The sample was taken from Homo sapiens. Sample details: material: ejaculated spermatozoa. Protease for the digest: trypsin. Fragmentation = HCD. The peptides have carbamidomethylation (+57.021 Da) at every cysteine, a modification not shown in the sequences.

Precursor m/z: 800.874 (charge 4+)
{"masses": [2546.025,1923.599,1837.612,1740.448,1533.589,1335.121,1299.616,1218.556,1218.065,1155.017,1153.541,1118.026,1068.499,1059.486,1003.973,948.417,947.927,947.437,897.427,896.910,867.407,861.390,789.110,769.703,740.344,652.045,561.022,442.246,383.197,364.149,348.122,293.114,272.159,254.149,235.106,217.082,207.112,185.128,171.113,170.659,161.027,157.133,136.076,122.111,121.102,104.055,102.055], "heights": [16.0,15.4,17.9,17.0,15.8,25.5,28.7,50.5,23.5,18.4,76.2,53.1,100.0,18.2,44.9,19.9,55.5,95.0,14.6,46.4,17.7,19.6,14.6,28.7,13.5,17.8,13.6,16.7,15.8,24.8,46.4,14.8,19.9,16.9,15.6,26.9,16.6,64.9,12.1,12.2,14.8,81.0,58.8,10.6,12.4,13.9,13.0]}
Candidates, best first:
1. IASEMAYEAVELTAAEMRGTGEESREGGQK [0.90]
Chemical formula: C131H214N38O51S2; Calculated monoisotopic mass: 3199.4762 Da; Matched intensity: 71%; From protein: A-kinase anchor protein 4 (AKAP4, Q5JQC9); Position in protein: 270-299; Taxon: Homo sapiens; Precursor neutral mass: 3199.467 Da; Residues whose order the peaks leave open: I1-A2, E4-M5, A15-K30
Annotation:
* 861.390 = y16(2+)
* 896.910 = y17(2+)
* 947.437 = y18(2+)
* 1003.973 = y19(2+)
* 1068.499 = y20(2+)
* 1118.026 = y21(2+)
* 1153.541 = y22(2+)
* 1218.065 = y23(2+)
* 1299.616 = y24(2+)
* 1335.121 = y25(2+)
* 185.128 = b2
* 272.159 = b3
* 1059.486 = y20-H2O(2+)
* 254.149 = b3-H2O
* 383.197 = b4-H2O
* 948.417 = b9-H2O
* 157.133 = a2
* 171.113 = internal AV
* 207.112 = internal AY-CO
* 217.082 = internal SE
* 235.106 = internal AY
* 348.122 = internal SEM
* 364.149 = internal AYE
* 102.055 = immonium E
* 104.055 = immonium M
* 136.076 = immonium Y